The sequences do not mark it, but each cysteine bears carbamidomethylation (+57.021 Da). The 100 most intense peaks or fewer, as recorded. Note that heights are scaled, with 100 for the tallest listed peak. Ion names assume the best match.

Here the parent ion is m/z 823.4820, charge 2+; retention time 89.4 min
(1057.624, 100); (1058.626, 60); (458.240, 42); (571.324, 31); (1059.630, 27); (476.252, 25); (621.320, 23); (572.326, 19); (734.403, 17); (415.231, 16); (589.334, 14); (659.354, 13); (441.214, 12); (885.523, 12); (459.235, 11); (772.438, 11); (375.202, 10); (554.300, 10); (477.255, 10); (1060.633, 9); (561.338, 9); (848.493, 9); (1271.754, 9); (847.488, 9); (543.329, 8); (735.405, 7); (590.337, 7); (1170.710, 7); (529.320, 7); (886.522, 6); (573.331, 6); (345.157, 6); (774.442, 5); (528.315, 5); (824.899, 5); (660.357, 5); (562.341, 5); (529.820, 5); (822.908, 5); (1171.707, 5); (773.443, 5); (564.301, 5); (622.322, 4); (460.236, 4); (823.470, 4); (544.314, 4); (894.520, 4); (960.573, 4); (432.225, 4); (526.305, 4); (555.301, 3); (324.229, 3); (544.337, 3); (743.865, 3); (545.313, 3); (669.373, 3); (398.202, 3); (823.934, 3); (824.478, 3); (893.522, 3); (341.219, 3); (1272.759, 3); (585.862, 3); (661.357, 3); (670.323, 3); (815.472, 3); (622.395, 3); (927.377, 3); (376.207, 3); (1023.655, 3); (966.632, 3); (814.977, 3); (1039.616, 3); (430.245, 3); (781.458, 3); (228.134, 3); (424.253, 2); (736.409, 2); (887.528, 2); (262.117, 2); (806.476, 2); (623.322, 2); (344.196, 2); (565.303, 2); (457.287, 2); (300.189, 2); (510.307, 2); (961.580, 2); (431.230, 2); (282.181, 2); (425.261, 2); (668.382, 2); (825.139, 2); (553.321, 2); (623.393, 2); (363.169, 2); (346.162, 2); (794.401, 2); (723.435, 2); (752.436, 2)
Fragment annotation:
- y11, 1057.624
- y11 13C, 1058.626
- b4-H2O, 458.240
- b5-H2O, 571.324
- y11 13C2, 1059.630
- b4, 476.252
- y7, 621.320
- b5-H2O 13C, 572.326
- y8, 734.403
- b5, 589.334
- b3, 375.202
- b4 13C, 477.255
- y11 13C3, 1060.633
- a5, 561.338
- y9 13C, 848.493
- y13, 1271.754
- y9, 847.488
- y8 13C, 735.405
- b5 13C, 590.337
- y12, 1170.710
- y11(2+), 529.320
- b5-H2O 13C2, 573.331
- NFT-H2O internal, 345.157
- a5 13C, 562.341
- y11(2+) 13C, 529.820
- y12 13C, 1171.707
- y6, 564.301
- y7 13C, 622.322
- y10, 960.573
- IPL internal, 324.229
- LIGG internal, 341.219
- y13 13C, 1272.759
- y12(2+), 585.862
- b3 13C, 376.207
- y11-H2O, 1039.616
- b7-H2O, 781.458
- b2, 228.134
- y9(2+), 424.253
- y8 13C2, 736.409
- NF internal, 262.117
- y7 13C2, 623.322
- y6 13C, 565.303
- y10 13C, 961.580
- b6-H2O, 668.382
- NFT internal, 363.169
- NFT-H2O internal 13C, 346.162
Peptide call: LNFTIPLLIGGATTSK (secure, 99%)
Mods: none; Elemental formula: C76H128N18O22; Mass error: +2.7 ppm; Intensity explained: 69%; Neutral mass: 1644.949 Da; Residues whose order the peaks leave open: L1-N2, G11-K16

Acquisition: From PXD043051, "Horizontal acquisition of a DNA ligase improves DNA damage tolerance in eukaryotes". Sample: Adineta vaga. Digestion enzyme: trypsin. The mass spectrometer was timsTOF Pro.